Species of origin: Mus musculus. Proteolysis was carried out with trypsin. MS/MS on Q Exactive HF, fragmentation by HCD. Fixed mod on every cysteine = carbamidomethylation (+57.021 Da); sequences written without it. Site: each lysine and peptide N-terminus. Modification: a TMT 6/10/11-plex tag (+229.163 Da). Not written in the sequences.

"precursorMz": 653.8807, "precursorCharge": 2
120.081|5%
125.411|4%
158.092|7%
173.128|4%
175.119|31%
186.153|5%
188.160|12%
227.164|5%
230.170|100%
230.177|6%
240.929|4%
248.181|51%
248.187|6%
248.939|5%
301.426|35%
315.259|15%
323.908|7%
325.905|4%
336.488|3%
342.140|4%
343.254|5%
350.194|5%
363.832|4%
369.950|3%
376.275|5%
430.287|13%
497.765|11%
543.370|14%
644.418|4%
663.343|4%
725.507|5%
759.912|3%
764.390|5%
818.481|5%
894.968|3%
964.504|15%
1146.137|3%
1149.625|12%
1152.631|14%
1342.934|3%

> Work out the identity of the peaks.
175.119 [y1]; 663.343 [y6]; 764.390 [y7]; 964.504 [y9]; 343.254 [b1]; 430.287 [b2]; 543.370 [b3]; 644.418 [b4]; 818.481 [b6]; 158.092 [y1-NH3]; 315.259 [a1]; 230.170 [intact tag]

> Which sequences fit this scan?
LSLTSSLNSR
Reliability: very high

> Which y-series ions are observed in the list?
y1, y6, y7 and y9.

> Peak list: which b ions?
b1, b2, b3, b4 and b6.